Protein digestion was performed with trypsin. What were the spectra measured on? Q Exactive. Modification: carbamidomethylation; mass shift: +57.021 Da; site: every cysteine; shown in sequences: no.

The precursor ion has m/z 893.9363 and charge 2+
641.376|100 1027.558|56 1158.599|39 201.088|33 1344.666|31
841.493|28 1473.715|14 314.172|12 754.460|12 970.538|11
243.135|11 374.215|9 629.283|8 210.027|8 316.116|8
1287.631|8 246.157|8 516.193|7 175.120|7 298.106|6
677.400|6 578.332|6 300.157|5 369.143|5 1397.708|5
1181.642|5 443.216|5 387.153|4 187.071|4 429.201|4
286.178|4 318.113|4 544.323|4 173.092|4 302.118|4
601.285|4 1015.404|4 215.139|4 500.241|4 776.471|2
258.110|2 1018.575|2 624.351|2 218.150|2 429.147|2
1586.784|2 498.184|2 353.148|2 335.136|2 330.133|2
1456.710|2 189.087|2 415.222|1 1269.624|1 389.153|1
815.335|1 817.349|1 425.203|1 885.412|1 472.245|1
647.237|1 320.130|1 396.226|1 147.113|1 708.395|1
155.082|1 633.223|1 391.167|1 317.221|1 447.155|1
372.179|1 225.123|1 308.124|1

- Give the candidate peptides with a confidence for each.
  {"AEIEGEMGESLPGLQAR": "confident, 99%"}

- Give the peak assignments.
  m/z 175.120: y1
m/z 246.157: y2
m/z 374.215: y3
m/z 544.323: y5
m/z 641.376: y6
m/z 754.460: y7
m/z 841.493: y8
m/z 970.538: y9
m/z 1027.558: y10
m/z 1158.599: y11
m/z 1287.631: y12
m/z 1344.666: y13
m/z 1473.715: y14
m/z 1586.784: y15
m/z 201.088: b2
m/z 314.172: b3
m/z 443.216: b4
m/z 500.241: b5
m/z 629.283: b6
m/z 817.349: b8
m/z 624.351: y6-NH3
m/z 1269.624: y12-H2O
m/z 425.203: b4-H2O
m/z 1015.404: b10-H2O
m/z 173.092: a2
m/z 286.178: a3
m/z 415.222: a4
m/z 472.245: a5
m/z 601.285: a6
m/z 155.082: PG internal
m/z 187.071: EG internal
m/z 215.139: EI-CO internal
m/z 225.123: EI-H2O internal
m/z 243.135: EI internal
m/z 298.106: EGE-H2O internal
m/z 300.157: IEG internal
m/z 316.116: EGE internal
m/z 318.113: GEM internal
m/z 372.179: EIE internal
m/z 396.226: PGLQ internal
m/z 429.201: EIEG internal
m/z 447.155: EGEM internal
Likely also present: STMASEYNQVVFNVAK, 2+, precursor 894.44. Ions: y1 147.113, b2 189.087, y2 218.150, y3 317.221, b3 320.130, b4 391.167, y5 578.332, y6 677.400, y7 776.471, y9 1018.575, y10 1181.642, y12 1397.708